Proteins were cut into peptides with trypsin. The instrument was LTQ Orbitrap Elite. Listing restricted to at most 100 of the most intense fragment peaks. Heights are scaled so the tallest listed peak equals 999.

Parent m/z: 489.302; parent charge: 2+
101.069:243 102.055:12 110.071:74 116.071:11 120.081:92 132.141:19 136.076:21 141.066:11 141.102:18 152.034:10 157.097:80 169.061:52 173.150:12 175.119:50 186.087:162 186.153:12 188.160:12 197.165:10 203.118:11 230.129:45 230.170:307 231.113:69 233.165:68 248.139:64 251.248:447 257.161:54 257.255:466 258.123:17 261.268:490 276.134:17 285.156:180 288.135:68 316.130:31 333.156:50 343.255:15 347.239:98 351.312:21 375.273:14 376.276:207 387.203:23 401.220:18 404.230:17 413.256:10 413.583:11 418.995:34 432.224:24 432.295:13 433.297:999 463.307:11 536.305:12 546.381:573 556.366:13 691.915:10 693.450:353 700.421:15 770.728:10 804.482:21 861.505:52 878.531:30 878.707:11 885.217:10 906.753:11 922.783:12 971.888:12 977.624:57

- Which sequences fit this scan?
  VGQFIGK[+229.1629]
Confidence: 0.99

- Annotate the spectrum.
  120.081 -> imm. F, 157.097 -> b2, 186.087 -> internal-GQ, 230.170 -> tag ion, 248.139 -> internal-QF-CO, 257.161 -> a3, 276.134 -> internal-QF, 285.156 -> b3, 333.156 -> internal-GQF, 376.276 -> y1, 404.230 -> a4, 432.224 -> b4, 433.297 -> y2, 546.381 -> y3, 693.450 -> y4, 804.482 -> y5-NH3, 861.505 -> y6-NH3, 878.531 -> y6

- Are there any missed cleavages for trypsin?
  It has none.